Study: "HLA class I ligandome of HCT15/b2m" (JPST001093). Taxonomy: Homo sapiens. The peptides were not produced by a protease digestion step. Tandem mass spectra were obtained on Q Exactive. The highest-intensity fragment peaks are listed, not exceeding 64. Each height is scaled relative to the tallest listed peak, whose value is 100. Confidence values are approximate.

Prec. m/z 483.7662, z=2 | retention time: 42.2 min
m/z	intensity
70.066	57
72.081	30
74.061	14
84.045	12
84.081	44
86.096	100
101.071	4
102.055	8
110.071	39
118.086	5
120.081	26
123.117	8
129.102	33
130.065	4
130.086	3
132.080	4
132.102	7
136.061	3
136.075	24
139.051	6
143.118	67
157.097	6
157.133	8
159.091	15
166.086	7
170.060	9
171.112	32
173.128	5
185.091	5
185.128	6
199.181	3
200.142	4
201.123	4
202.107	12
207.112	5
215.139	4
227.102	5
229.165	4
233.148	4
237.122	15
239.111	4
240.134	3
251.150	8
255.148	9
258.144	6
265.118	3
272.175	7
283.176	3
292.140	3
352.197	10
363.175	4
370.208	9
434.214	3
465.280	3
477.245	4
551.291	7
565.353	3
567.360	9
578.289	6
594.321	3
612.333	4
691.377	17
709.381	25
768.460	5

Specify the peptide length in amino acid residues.
Length: 9 residues.

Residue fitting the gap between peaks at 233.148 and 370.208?
The distance between the peaks is 137.060, which fits the residue mass of histidine (H), 137.059.

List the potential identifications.
GLSPEIHTL (very strong)

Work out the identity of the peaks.
y1 at 132.10; y2 at 233.15; y3 at 370.21; y5 at 612.33; y6 at 709.38; b2 at 171.11; b3 at 258.14; y2-H2O at 215.14; y3-H2O at 352.20; y4-H2O at 465.28; y5-H2O at 594.32; y6-H2O at 691.38; b3-H2O at 240.13; a2 at 143.12; int(SP-CO) at 157.10; int(LS-CO) at 173.13; int(SP) at 185.09; int(LS) at 201.12; int(PE) at 227.10; int(HT) at 239.11; int(IH) at 251.15; int(PEIH) at 477.25; int(PEIHT) at 578.29; imm. P at 70.07; imm. T at 74.06; imm. E-H2O at 84.05; imm. L/I at 86.10; imm. E at 102.06; imm. H at 110.07

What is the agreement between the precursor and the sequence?
The expected m/z is 483.7664, making the error -0.4 ppm.

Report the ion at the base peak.
The annotation at m/z 86.096 is imm. L/I, which stands for the immonium ion of leucine or isoleucine.